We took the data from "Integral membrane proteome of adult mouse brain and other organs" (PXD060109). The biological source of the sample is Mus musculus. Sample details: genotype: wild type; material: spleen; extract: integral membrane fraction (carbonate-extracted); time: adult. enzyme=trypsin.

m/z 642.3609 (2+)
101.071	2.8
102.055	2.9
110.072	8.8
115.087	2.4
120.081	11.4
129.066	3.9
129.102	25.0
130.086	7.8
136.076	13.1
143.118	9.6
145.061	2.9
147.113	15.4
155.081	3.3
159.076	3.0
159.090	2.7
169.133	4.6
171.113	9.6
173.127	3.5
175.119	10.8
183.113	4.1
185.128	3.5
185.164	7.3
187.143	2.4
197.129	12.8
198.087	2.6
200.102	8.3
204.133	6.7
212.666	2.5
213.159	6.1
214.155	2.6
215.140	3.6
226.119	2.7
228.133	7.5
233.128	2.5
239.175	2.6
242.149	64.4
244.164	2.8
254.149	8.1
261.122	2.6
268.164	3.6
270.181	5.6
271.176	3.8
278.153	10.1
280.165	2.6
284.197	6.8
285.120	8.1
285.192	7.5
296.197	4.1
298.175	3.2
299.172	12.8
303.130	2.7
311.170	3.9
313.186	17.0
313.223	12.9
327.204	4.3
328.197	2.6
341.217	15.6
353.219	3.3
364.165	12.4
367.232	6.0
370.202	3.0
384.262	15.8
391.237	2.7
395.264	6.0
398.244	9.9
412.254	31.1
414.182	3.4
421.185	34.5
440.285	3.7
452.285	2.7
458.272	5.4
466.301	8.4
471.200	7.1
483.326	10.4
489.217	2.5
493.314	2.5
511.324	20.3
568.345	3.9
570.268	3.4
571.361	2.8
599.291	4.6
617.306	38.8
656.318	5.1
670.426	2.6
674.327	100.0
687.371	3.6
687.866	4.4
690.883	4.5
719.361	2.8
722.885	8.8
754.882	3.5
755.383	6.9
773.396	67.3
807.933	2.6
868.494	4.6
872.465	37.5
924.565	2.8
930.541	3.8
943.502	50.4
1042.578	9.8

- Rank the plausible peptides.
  {"GALVAVVGPVGC[Carbamidomethyl]GK": "very high, 99%"}

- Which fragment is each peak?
  * 101.071 = a2
* 129.066 = b2
* 129.102 = y1-H2O
* 130.086 = y1-NH3
* 143.118 = VA-CO internal
* 147.113 = y1
* 155.081 = GP internal
* 169.133 = PV-CO internal
* 171.113 = VA internal
* 185.128 = AL internal
* 185.164 = LV-CO internal
* 197.129 = PV internal
* 204.133 = y2
* 213.159 = LV internal
* 214.155 = a3
* 242.149 = b3
* 254.149 = VGP internal
* 270.181 = VAV internal
* 284.197 = ALV internal
* 311.170 = GPVG internal
* 313.223 = a4
* 327.204 = AVVG internal
* 341.217 = b4
* 353.219 = VVGP internal
* 364.165 = y3
* 384.262 = a5
* 412.254 = b5
* 414.182 = PVGC[Carbamidomethyl] internal
* 421.185 = y4
* 471.200 = PVGC[Carbamidomethyl]G internal
* 483.326 = a6
* 493.314 = b6-H2O
* 511.324 = b6
* 617.306 = y6
* 674.327 = y7
* 773.396 = y8
* 872.465 = y9
* 943.502 = y10
* 1042.578 = y11

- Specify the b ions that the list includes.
  b2, b3, b4, b5 and b6.

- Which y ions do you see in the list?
  y1, y2, y3, y4, y6, y7, y8, y9, y10 and y11.